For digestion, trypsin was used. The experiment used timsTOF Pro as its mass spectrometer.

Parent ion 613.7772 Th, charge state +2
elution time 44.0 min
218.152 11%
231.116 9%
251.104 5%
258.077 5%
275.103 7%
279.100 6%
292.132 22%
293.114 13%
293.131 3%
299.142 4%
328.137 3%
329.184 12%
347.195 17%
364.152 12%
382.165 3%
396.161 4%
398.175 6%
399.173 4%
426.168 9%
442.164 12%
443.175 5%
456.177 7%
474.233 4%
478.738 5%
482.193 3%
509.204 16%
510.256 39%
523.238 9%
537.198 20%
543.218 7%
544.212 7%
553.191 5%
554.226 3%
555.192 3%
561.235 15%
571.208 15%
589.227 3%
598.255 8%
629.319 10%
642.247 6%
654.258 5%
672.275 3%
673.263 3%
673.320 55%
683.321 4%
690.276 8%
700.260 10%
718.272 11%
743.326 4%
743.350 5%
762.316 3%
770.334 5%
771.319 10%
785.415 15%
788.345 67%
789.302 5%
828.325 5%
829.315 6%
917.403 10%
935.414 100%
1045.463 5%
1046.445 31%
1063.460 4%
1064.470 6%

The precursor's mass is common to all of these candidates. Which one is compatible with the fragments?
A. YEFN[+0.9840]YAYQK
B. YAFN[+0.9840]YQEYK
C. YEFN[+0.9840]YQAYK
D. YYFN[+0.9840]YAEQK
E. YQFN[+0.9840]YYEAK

Best fit: E
Matched b and y ions stand at 4 for A, 1 for B, 3 for C, 2 for D and 9 for E.

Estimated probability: 99%
Interpreted peaks: 218.152 = y2, 251.104 = N[+0.9840]Y-CO internal, 275.103 = b2-NH3, 279.100 = N[+0.9840]Y internal, 292.132 = b2, 293.114 = YE internal, 329.184 = y3-H2O, 347.195 = y3, 364.152 = YEA internal, 426.168 = FN[+0.9840]Y internal, 442.164 = N[+0.9840]YY internal, 456.177 = YYE internal, 510.256 = y4, 523.238 = y8-H2O(2+), 537.198 = b4-NH3, 554.226 = b4, 571.208 = N[+0.9840]YYE internal, 589.227 = FN[+0.9840]YY internal, 673.320 = y5, 700.260 = b5-NH3, 770.334 = y6-H2O, 771.319 = y6-NH3, 788.345 = y6, 917.403 = y7-H2O, 935.414 = y7, 1045.463 = y8-H2O, 1046.445 = y8-NH3, 1063.460 = y8